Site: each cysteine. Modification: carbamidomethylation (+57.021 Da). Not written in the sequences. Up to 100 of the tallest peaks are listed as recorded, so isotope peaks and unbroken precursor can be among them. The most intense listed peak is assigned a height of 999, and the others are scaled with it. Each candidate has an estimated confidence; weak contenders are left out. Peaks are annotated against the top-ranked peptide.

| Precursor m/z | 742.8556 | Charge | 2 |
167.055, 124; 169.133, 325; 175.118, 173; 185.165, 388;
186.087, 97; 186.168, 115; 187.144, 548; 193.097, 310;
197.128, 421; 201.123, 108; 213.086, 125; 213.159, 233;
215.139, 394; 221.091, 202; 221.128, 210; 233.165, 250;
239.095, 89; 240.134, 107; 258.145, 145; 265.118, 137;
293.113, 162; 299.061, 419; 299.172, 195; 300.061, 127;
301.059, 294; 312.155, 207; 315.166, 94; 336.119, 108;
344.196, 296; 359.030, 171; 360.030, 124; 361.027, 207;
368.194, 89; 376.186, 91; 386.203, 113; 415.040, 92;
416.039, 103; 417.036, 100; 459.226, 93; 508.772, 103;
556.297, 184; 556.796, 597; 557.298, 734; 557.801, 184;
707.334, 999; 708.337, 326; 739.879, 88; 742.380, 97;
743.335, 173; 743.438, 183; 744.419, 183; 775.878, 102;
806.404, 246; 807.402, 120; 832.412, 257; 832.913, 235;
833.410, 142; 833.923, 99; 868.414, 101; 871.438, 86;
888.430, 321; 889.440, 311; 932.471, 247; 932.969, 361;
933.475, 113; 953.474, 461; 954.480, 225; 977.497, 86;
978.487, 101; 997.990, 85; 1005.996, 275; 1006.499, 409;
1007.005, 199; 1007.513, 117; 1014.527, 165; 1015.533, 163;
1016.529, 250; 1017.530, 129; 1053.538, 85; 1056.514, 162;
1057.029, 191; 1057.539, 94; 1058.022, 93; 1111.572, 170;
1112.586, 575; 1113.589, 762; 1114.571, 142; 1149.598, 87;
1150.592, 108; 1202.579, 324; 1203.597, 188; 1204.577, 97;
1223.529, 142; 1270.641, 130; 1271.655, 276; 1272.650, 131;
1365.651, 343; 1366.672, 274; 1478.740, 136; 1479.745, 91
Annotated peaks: 707.334 y(6)+ | 953.474 y(8)+ | 708.337 y(6)+ iso1 | 193.097 a(2)+ | 806.404 y(7)+ | 954.480 y(8)+ iso1 | 221.091 b(2)+ | 807.402 y(7)+ iso1 | 1150.592 y(10)+ iso1 | 336.119 b(3)+ | 1149.598 y(10)+
Rank 1: GYDPVFVPEGYNK
Match probability: 85%
Modified residues: none
Chemical formula: C70H97N15O21
Error: -1.1 ppm
Backbone bonds with an ion: 5 of 12
Source protein: dITP/XTP pyrophosphatase (aq_202, O66580)
Species: Aquifex aeolicus
Neutral mass: 1483.697 Da
Order not fixed by the main ion series: G1-Y2, P4-V5, P8-K13

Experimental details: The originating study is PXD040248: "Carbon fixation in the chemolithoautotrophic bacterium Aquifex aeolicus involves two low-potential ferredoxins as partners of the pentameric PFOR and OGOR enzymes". Sample species: Aquifex aeolicus. Sample details: strain: VF5; material: cells; medium: SME mineral medium with thiosulfate under H2/CO2; time: late exponential phase; extract: total protein extract (5% SDS), S-Trap digestion. Digestion enzyme: trypsin. The mass spectrometer used was Q Exactive, with HCD as the fragmentation method.